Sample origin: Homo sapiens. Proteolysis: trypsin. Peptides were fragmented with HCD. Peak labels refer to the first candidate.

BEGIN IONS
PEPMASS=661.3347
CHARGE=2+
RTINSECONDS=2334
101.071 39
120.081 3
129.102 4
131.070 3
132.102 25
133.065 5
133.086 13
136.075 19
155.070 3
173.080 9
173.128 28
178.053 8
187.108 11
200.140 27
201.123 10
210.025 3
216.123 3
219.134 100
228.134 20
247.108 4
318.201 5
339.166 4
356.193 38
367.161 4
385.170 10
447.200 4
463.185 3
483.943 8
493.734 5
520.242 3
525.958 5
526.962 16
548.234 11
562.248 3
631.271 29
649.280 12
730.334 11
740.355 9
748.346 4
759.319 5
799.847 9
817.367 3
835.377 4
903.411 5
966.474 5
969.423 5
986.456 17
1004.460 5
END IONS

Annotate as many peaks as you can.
[(132.102, "y(1) +L"), (219.134, "y(2) +S"), (318.201, "y(3) +V"), (966.474, "y(9)"), (228.134, "b(2) +NL"), (356.193, "b(3) +Q"), (740.355, "b(7)"), (903.411, "b(8) +Y"), (1004.460, "b(9) +T"), (201.123, "y(2)-18"), (339.166, "b(3)-17"), (986.456, "b(9)-18"), (200.140, "a(2)"), (187.108, "VS internal"), (385.170, "PASE internal"), (548.234, "PASEY internal"), (649.280, "PASEYT internal"), (101.071, "Q immonium"), (136.075, "Y immonium")]

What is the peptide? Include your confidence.
NLQPASEYTVSL [0.99]

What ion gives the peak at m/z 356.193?
For m/z 356.193, the assignment is b(3): the first 3 residues (NLQ), charge 1+.

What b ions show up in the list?
b2, b3, b7, b8 and b9.